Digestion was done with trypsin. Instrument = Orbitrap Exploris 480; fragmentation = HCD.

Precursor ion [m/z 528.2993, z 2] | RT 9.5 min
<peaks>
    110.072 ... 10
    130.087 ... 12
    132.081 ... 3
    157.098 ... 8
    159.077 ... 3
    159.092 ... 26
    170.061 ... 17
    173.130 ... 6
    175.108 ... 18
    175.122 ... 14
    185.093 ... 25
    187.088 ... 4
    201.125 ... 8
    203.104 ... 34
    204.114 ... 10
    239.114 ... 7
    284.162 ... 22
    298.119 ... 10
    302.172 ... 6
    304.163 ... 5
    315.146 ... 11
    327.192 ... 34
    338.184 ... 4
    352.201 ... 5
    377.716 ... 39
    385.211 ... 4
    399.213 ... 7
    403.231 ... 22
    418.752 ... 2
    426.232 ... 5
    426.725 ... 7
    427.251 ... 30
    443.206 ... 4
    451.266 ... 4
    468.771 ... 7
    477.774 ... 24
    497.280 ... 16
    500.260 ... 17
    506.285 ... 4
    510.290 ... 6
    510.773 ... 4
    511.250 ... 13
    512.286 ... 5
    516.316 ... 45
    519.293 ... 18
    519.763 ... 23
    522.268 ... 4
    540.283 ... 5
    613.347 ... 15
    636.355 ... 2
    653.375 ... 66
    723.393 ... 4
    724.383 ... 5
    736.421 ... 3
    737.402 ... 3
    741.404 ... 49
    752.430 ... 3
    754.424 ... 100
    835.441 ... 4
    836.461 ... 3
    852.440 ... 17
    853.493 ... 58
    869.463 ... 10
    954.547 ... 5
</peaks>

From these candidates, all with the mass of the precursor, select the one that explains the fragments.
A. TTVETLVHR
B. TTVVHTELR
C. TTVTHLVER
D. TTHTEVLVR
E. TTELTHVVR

C
Per candidate, the matched b and y ions number 9 for A, 9 for B, 16 for C, 6 for D and 6 for E.

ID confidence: 0.99
Fragment matches: y1+ at 175.122 | y2+ at 304.163 | y3+ at 403.231 | y4+ at 516.316 | y5+ at 653.375 | y5++ at 327.192 | y6+ at 754.424 | y6++ at 377.716 | y7+ at 853.493 | y7++ at 427.251 | y8+ at 954.547 | y8++ at 477.774 | b2+ at 203.104 | b3+ at 302.172 | b5+ at 540.283 | b7+ at 752.430 | y5-NH3+ at 636.355 | y6-H2O+ at 736.421 | y6-NH3+ at 737.402 | y7-NH3+ at 836.461 | y8-H2O++ at 468.771 | b2-H2O+ at 185.093 | b3-H2O+ at 284.162 | b4-H2O+ at 385.211 | b5-H2O+ at 522.268 | a2+ at 175.108 | a5+ at 512.286 | parent-H2O++ at 519.293 | internal TV-CO at 173.130 | internal TV at 201.125 | internal TH at 239.114 | internal VTH at 338.184 | internal THL at 352.201 | internal VTHL at 451.266 | immonium H at 110.072
Probable second peptide in the scan: WQQLTSHR, 2+, precursor 528.27. Ions: b2+ at 315.146 | y3+ at 399.213 | b3+ at 443.206 | y4+ at 500.260 | y5+ at 613.347 | y6+ at 741.404 | y7+ at 869.463